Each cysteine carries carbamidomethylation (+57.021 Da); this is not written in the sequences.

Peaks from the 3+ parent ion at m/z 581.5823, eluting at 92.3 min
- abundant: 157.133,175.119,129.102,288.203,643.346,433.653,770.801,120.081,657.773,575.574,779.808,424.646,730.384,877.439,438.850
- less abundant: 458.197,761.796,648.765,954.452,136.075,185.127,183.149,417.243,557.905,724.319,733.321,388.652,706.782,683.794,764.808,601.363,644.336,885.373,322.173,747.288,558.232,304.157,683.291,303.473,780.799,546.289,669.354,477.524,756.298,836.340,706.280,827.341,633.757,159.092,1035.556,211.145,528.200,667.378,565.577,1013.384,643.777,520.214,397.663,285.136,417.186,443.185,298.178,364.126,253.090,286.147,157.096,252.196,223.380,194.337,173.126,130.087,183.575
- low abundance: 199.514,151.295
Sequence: AIEDHFDFSPELER with a calcium ion in place of two protons (+37.947 Da); the site is not settled
Chance of being right: 0.90
Protein: UTP--glucose-1-phosphate uridylyltransferase (BATR1942_15735, A0ABM5M1Q4); Location: 63-76
What each peak is: [(175.119, "y1"), (304.157, "y2"), (417.243, "y3"), (546.289, "y4"), (643.346, "y5"), (322.173, "y5^2"), (730.384, "y6"), (877.439, "y7"), (657.773, "y10^2"), (779.808, "y12^2"), (836.340, "y13^2"), (557.905, "y13^3"), (185.127, "b2"), (433.653, "b7^2"), (1013.384, "b8"), (286.147, "y2-H2O"), (648.765, "y10-H2O^2"), (706.280, "y11-H2O^2"), (706.782, "y11-NH3^2"), (770.801, "y12-H2O^2"), (827.341, "y13-H2O^2"), (424.646, "b7-H2O^2"), (157.133, "a2"), (575.574, "parent-H2O^3"), (285.136, "int HF"), (120.081, "immonium F")]

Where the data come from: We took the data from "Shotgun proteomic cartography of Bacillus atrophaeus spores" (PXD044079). The sample was prepared from Bacillus atrophaeus ATCC 9372. Recorded for this sample: strain: ATCC 9372; material: spores; extract: SDS-PAGE single band, trypsin digest. Digestion was done with trypsin. Mass spectrometer used: Q Exactive HF.